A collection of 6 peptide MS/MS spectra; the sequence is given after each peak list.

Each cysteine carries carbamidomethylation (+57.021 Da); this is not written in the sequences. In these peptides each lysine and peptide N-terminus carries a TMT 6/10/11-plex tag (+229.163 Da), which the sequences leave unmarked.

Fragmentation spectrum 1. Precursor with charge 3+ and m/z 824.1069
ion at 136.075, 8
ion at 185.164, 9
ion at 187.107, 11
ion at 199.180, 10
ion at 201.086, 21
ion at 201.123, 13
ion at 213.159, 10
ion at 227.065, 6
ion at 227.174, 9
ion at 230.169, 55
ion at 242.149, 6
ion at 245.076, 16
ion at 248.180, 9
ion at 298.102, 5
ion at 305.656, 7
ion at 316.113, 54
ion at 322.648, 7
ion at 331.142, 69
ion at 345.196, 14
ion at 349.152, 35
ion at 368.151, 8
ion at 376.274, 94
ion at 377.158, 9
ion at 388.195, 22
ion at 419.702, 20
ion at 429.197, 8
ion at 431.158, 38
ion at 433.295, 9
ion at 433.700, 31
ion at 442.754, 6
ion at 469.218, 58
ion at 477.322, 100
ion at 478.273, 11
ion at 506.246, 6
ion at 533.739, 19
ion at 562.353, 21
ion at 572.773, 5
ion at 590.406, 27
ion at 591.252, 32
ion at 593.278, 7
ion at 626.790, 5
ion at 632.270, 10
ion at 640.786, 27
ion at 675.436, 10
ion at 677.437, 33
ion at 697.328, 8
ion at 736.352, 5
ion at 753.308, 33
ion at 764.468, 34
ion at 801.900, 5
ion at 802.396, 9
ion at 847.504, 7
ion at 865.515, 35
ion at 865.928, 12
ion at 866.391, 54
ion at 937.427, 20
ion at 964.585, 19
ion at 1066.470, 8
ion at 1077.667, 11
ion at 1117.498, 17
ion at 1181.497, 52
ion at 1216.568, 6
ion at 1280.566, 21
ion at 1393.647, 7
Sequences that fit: {"EM[Oxidation]SCIAEDVIIVTSSLTK": "99%"}
Marked peaks: y1 +K (376.274), y2 +T (477.322), y3 +L (590.406), y4 +S (677.437), y5 +S (764.468), y6 +T (865.515), y7 +V (964.585), y8 +I (1077.667), b2 +EM[Oxidation] (506.246), b3 +S (593.278), b4 +C (753.308), b5 +I (866.391), b6 +A (937.427), b7 +E (1066.470), b8 +D (1181.497), b9 +V (1280.566), b10 +I (1393.647), y6-H2O (847.504), b5-CH4SO (802.396), b8-CH4SO (1117.498), b9-CH4SO (1216.568), int. VI-CO (185.164), int. II-CO (199.180), int. AE (201.086), int. VT (201.123), int. VI (213.159), int. ED-H2O (227.065), int. II (227.174), int. ED (245.076), int. AED-H2O (298.102), int. AED (316.113), int. IAED (429.197), tag ion (230.169)

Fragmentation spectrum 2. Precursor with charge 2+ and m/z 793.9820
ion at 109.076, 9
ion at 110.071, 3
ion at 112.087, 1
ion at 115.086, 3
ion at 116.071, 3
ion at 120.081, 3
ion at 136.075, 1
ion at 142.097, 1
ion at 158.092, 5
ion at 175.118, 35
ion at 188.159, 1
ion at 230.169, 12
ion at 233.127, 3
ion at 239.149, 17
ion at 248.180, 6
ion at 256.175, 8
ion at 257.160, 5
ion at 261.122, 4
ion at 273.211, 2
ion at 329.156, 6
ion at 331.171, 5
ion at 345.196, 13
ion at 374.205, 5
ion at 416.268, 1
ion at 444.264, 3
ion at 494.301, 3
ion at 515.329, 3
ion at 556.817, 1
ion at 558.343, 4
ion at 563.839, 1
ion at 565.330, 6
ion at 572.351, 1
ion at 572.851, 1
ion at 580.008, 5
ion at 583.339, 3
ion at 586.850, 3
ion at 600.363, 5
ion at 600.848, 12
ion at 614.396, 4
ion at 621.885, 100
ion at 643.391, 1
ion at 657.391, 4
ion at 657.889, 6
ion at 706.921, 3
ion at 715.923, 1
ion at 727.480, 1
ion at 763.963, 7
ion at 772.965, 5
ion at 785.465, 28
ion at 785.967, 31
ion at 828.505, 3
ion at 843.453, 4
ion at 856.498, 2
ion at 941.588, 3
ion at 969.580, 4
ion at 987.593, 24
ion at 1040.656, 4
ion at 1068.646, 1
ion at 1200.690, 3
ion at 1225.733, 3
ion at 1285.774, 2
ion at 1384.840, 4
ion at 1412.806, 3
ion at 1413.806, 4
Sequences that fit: {"DVRPYIVGAIVR": "99%"}
Marked peaks: y1 +R (175.118), y5 (515.329), y6 +V (614.396), y7 +I (727.480), y9 +PY (987.593), y9^2 (494.301), y10^2 +R (572.351), y11^2 +V (621.885), b1 +D (345.196), b2 +V (444.264), b3 +R (600.363), b8^2 (565.330), b9 +A (1200.690), b9^2 (600.848), b10^2 +I (657.391), b11^2 +V (706.921), y1-NH3 (158.092), y2-H2O (256.175), y2-NH3 (257.160), y10-NH3^2 (563.839), y11-NH3 (1225.733), b3-NH3 (583.339), b5-NH3 (843.453), b8-NH3^2 (556.817), a2 (416.268), precursor-NH3^2 (785.465), int. PY-CO (233.127), int. PY (261.122), int. PYI (374.205), imm(R-NH3) (112.087), imm(Y) (136.075), tag ion (230.169), y10^2 M+1 (572.851), b10^2 M+1 (657.889), precursor-NH3^2 M+1 (785.967)

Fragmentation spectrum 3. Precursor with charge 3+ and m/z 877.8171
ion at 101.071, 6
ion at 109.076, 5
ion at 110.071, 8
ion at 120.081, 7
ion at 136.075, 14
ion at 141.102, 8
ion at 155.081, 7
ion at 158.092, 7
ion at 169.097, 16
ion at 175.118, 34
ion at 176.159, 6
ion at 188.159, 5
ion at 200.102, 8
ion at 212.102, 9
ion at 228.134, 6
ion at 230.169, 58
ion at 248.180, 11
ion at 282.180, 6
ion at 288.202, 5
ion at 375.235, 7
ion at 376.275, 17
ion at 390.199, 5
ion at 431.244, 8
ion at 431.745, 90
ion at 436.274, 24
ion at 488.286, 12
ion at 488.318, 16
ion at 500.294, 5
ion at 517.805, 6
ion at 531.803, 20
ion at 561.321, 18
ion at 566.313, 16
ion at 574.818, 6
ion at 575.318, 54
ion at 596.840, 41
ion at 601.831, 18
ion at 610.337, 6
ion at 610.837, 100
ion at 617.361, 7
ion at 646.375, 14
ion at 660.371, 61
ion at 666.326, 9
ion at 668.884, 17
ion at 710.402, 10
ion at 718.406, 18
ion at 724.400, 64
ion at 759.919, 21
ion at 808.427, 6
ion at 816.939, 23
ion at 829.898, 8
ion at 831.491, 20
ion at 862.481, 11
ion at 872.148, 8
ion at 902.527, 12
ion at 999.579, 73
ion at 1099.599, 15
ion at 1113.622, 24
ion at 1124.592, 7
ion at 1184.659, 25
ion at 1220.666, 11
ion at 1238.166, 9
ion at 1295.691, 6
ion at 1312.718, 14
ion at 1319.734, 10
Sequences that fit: {"CKDISSAVQANPALTELSLR": "99%"}
Marked peaks: y1 +R (175.118), y2 +L (288.202), y3 +S (375.235), y4 +L (488.318), y5 +E (617.361), y6 +T (718.406), y7 +L (831.491), y8 +A (902.527), y9 +P (999.579), y9^2 (500.294), y10 +N (1113.622), y11 +A (1184.659), y12 +Q (1312.718), b1 +C (390.199), b3 +KD (862.481), b3^2 (431.745), b4^2 +I (488.286), b5^2 +S (531.803), b6^2 +S (575.318), b7 +A (1220.666), b7^2 (610.837), b8 +V (1319.734), b8^2 (660.371), b9^2 +Q (724.400), b10^2 +A (759.919), b11^2 +N (816.939), y1-NH3 (158.092), y12-NH3 (1295.691), b6-H2O^2 (566.313), b7-H2O^2 (601.831), b11-NH3^2 (808.427), precursor-NH3^3 (872.148), int. PA-CO (141.102), int. PA (169.097), int. QA (200.102), int. NP (212.102), int. VQ (228.134), int. PAL (282.180), imm(Q) (101.071), tag ion (230.169)

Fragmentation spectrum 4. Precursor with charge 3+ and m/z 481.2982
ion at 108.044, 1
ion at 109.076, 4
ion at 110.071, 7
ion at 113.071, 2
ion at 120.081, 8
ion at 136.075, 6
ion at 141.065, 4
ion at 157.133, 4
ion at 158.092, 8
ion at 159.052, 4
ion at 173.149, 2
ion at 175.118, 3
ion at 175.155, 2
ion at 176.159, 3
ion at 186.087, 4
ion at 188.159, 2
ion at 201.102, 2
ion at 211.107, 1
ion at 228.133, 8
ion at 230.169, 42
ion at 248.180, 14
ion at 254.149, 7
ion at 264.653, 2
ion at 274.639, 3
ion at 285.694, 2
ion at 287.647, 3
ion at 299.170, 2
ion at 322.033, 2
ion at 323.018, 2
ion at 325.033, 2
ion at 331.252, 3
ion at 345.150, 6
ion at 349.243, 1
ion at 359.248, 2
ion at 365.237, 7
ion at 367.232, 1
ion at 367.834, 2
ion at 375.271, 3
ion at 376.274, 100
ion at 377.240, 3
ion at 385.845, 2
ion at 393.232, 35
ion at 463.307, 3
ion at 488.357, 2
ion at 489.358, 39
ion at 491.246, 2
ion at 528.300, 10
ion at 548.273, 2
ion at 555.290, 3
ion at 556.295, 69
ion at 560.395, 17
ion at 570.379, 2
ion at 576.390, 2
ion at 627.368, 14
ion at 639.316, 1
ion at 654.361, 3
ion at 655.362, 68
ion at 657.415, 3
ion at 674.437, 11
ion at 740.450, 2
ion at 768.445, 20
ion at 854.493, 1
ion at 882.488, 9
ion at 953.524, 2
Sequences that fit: {"YYVLNALK": "99%"}
Marked peaks: y1 +K (376.274), y2 +L (489.358), y3 +A (560.395), y4 +N (674.437), b1 +Y (393.232), b2 +Y (556.295), b3 +V (655.362), b4 +L (768.445), b5 +N (882.488), b6 +A (953.524), y1-NH3 (359.248), y4-NH3 (657.415), a1 (365.237), a2 (528.300), a3 (627.368), a4 (740.450), a5 (854.493), int. NA-CO (158.092), int. NA (186.087), int. LN (228.133), int. LNA (299.170), imm(Y) (136.075), tag ion (230.169)

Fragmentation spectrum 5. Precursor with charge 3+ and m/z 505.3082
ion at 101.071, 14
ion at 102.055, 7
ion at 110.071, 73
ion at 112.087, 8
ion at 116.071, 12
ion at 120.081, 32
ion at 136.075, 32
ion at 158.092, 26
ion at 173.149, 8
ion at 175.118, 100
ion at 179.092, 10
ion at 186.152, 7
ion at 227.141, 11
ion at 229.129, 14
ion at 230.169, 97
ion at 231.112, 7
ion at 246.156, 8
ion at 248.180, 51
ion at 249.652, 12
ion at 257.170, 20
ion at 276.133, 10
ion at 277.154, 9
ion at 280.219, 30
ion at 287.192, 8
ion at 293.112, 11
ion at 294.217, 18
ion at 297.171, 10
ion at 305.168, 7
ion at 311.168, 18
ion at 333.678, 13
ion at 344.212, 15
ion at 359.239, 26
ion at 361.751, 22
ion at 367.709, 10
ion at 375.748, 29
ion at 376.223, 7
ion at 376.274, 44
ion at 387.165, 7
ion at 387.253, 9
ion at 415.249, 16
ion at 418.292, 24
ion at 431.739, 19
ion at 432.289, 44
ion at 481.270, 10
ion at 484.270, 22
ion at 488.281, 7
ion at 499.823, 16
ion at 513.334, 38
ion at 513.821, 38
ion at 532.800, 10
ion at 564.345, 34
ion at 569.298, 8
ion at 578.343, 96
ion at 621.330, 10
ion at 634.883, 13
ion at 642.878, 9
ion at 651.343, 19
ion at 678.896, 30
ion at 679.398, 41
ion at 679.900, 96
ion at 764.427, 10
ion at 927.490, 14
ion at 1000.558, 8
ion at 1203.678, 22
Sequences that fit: {"KYLYEIAR": "99%"}
Marked peaks: y1 +R (175.118), y2 +A (246.156), y3 +I (359.239), y4 +E (488.281), y5 +Y (651.343), y6 +L (764.427), y7 +Y (927.490), b1^2 +K (294.217), b2^2 +Y (375.748), b3^2 +L (432.289), b4^2 +Y (513.821), b5^2 +E (578.343), b6^2 +I (634.883), y1-NH3 (158.092), y2-NH3 (229.129), imm(E) (102.055), imm(R-NH3) (112.087), imm(Y) (136.075), tag ion (230.169)

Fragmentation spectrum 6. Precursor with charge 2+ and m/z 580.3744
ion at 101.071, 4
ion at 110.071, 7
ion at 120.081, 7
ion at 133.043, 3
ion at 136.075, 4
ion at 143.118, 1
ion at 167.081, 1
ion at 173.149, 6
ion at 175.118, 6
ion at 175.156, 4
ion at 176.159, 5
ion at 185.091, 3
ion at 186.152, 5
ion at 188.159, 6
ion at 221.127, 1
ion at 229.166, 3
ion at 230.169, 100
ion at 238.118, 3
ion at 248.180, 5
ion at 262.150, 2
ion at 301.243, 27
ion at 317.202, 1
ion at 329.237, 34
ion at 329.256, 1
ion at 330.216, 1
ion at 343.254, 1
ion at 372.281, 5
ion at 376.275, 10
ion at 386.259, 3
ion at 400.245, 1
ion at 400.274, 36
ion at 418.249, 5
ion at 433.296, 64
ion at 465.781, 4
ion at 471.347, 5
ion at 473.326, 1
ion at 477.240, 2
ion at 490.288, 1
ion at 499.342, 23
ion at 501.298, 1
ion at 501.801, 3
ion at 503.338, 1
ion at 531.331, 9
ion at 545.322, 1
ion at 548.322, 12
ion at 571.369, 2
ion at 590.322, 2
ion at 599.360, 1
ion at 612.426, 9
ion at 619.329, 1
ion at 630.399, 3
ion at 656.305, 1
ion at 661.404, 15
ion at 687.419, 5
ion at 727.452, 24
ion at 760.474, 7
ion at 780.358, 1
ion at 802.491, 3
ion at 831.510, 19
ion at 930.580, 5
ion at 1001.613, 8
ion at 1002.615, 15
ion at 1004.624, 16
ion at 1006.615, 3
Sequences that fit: {"VAVLDGK": "99%"}
Marked peaks: y1 +K (376.275), y2 +G (433.296), y3 +D (548.322), y4 +L (661.404), y5 +V (760.474), y6 +A (831.510), b1 +V (329.237), b2 +A (400.274), b3 +V (499.342), b4 +L (612.426), b5 +D (727.452), a1 (301.243), a2 (372.281), a3 (471.347), precursor-H2O^2 (571.369), tag ion (230.169)

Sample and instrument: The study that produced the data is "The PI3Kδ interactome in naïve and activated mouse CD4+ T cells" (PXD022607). The sample was obtained from Mus musculus. Recorded for this sample: material: CD4+ T cell blasts; extract: streptavidin affinity purification; mixed: p110δ-AviTag vs control pull-down, unstimulated vs TCR-stimulated. Digestion protease: trypsin. The mass spectrometer used was Q Exactive Plus, with HCD as the fragmentation method.